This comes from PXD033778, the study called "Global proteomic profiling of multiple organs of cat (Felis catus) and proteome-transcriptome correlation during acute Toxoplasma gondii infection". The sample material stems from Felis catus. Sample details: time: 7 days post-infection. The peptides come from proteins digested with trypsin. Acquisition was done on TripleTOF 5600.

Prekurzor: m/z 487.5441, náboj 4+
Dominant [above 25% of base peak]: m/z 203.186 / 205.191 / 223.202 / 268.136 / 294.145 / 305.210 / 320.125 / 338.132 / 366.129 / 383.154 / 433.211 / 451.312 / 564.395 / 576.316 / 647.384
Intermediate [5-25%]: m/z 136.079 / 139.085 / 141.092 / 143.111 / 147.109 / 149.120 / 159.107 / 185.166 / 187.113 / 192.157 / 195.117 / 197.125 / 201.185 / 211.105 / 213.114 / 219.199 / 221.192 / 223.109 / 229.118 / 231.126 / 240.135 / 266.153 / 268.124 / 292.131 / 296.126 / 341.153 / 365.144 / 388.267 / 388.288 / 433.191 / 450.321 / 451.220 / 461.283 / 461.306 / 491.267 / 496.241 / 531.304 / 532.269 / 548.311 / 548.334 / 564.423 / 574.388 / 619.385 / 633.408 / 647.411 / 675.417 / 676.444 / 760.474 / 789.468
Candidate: (+304.21)-VLGNM(+15.99)VHAIQIK(+304.21) (fairly confident, 90%)
Mods: an iTRAQ 8-plex tag on the N-terminus, oxidation on M5 and an iTRAQ 8-plex tag on K12
Calculated mass: 1946.1597 Da
Precursor error: -6.3 ppm
Intensity explained: 18%
Backbone bonds with an ion: 3 of 11
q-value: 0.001
Protein's organism: Felis catus
Precursor neutral mass: 1946.147 Da
Stretches of unproven order: V1-G3, N4-Q10
Peak identities:
y1 451.312
y2 564.395
b3 574.388
y7-NH3++ 548.334
cleaved tag 305.210